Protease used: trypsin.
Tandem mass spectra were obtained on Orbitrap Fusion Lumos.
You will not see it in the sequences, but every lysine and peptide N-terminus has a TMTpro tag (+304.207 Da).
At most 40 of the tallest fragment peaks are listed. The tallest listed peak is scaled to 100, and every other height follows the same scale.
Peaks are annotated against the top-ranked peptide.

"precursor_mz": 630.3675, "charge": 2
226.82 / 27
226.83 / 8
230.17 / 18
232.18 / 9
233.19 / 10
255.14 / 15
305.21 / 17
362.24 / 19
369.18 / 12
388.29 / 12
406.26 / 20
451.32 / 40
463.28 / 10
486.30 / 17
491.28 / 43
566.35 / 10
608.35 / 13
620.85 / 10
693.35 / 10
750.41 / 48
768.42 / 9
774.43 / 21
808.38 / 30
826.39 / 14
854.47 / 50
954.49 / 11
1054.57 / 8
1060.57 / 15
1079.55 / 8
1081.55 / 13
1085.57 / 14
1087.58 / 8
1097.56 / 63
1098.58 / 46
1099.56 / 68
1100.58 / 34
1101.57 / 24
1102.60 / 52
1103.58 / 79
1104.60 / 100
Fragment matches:
y_4	486.30
y_8	854.47
b_1 +T	406.26
b_5	774.43
y_2-NH3	255.14
tag ion	305.21
Best hit: TPAAEITPR
Confidence: 90%
Close rivals: none found
Modified residues: only the fixed ones
Elemental formula: C49[13C]7H95N13[15N]2O17
Mass error: -0.1 ppm
Explained intensity: 14%
Cleavages seen: 2 of 8
Precursor neutral mass: 1258.720 Da
Order taken from the database: P2-E5, I6-R9